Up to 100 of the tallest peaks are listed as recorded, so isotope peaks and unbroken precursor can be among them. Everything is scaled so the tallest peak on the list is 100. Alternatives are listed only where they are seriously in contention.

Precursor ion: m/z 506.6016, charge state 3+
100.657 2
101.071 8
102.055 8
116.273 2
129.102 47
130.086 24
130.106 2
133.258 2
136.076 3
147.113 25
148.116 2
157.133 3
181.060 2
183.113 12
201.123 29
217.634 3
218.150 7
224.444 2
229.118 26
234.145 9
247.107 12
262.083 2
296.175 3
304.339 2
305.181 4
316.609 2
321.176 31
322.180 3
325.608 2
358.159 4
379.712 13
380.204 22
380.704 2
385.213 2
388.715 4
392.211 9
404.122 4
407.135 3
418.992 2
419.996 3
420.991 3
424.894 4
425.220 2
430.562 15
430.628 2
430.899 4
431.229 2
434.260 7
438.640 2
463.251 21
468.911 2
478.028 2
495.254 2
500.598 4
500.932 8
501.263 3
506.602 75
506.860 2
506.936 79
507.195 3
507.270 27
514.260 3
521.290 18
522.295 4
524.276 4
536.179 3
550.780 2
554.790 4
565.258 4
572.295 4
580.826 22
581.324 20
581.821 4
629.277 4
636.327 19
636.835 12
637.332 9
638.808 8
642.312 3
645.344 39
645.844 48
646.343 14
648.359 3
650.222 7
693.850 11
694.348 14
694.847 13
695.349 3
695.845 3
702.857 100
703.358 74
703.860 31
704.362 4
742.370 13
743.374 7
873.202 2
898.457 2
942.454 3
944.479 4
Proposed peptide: LDELRDQGKASSAK (prob. 0.99)
Chemical formula: C62H108N20O24 | Theoretical neutral mass: 1516.7845 Da | Error: -1.0 ppm | Backbone bonds with an ion: 12 of 13 | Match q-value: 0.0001 | Source protein: Albumin (EGK_15803, G7MT40) | Location: 206-219 | Measured neutral mass: 1516.783 Da | Order not shown by the fragments: R5-D6
Fragment assignments: 147.113 [y1] | 218.150 [y2] | 305.181 [y3] | 392.211 [y4] | 463.251 [y5] | 296.175 [y6++] | 648.359 [y7] | 388.715 [y8++] | 524.276 [y10++] | 580.826 [y11++] | 645.344 [y12++] | 430.562 [y12+++] | 702.857 [y13++] | 229.118 [b2] | 358.159 [b3] | 742.370 [b6] | 129.102 [y1-H2O] | 130.086 [y1-NH3] | 379.712 [y8-H2O++] | 380.204 [y8-NH3++] | 693.850 [y13-H2O++] | 694.348 [y13-NH3++] | 554.790 [b10-H2O++] | 642.312 [b12-NH3++] | 201.123 [a2] | 500.598 [precursor-H2O+++] | 500.932 [precursor-NH3+++] | 506.602 [precursor+++] | 514.260 [DELR internal] | 101.071 [imm(Q)] | 102.055 [imm(E)] | 130.106 [y1-H2O isotope] | 148.116 [y1 isotope] | 380.704 [y8-NH3++ isotope] | 430.899 [y12+++ isotope] | 431.229 [y12+++ 2nd isotope] | 501.263 [precursor-NH3+++ isotope] | 506.936 [precursor+++ isotope] | 507.270 [precursor+++ 2nd isotope] | 581.324 [y11++ isotope] | 581.821 [y11++ 2nd isotope] | 645.844 [y12++ isotope] | 646.343 [y12++ 2nd isotope] | 694.847 [y13-NH3++ isotope] | 695.349 [y13-NH3++ 2nd isotope] | 695.845 [y13-NH3++ 3rd isotope] | 703.358 [y13++ isotope] | 703.860 [y13++ 2nd isotope] | 704.362 [y13++ 3rd isotope] | 743.374 [b6 isotope]

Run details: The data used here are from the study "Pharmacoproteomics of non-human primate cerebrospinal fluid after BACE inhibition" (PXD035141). Sample species: Macaca mulatta. Sample details: material: cerebrospinal fluid. Peptides were produced with trypsin as the protease. Acquired on Q Exactive with HCD.